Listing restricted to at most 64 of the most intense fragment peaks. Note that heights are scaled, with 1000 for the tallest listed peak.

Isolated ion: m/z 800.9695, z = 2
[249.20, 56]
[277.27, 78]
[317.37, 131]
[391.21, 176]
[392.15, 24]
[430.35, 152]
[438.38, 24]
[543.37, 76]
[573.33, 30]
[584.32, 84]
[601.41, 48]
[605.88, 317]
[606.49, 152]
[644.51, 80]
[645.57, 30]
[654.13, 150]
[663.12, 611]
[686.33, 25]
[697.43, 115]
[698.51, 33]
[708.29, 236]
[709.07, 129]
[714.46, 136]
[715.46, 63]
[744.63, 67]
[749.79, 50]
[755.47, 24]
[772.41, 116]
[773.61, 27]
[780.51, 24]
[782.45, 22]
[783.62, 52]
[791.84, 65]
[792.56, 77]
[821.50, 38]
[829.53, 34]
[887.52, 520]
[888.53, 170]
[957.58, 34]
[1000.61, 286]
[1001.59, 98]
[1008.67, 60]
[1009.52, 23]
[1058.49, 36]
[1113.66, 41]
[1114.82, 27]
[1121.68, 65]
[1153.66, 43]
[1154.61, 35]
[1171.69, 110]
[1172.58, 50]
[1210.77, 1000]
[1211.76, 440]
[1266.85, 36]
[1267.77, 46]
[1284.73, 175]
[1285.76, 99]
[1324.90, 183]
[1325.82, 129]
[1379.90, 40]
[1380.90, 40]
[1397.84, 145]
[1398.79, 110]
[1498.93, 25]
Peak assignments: 317.37 y3+ +IGK, 430.35 y4+ +I, 543.37 y5+ +L, 644.51 y6+ +T, 772.41 y7+ +Q, 887.52 y8+ +D, 1000.61 y9+ +L, 1113.66 y10+ +L, 1210.77 y11+ +P, 605.88 y11++, 1324.90 y12+ +N, 663.12 y12++, 744.63 y13++ +Y, 277.27 b2+ +LY, 391.21 b3+ +N, 601.41 b5+ +PL, 714.46 b6+ +L, 829.53 b7+ +D, 957.58 b8+ +Q, 1058.49 b9+ +T, 1171.69 b10+ +L, 1284.73 b11+ +I, 1397.84 b12+ +I, 755.47 y7-NH3+, 654.13 y12-H2O++, 584.32 b5-NH3+, 697.43 b6-NH3+, 1153.66 b10-H2O+, 1266.85 b11-H2O+, 1267.77 b11-NH3+, 1379.90 b12-H2O+, 249.20 a2+, 573.33 a5+, 392.15 b3+ M+1, 645.57 y6+ M+1, 698.51 b6-NH3+ M+1, 715.46 b6+ M+1, 888.53 y8+ M+1, 1001.59 y9+ M+1, 1114.82 y10+ M+1, 1172.58 b10+ M+1, 1211.76 y11+ M+1, 1285.76 b11+ M+1, 1325.82 y12+ M+1, 1398.79 b12+ M+1
Assignment: LYNPLLDQTLIIGK - secure
PTMs: none
Molecular formula: C75H125N17O21
Precursor mass error: +0.5 ppm
Intensity explained: 85%
Bonds covered: 12 of 13
Observed mass: 1599.924 Da
Residues the ladder does not order: G13-K14

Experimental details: Sample organism: Magallana gigas. Cleaved with trypsin. Low-resolution MS/MS; allow 0.5 m/z on fragment masses.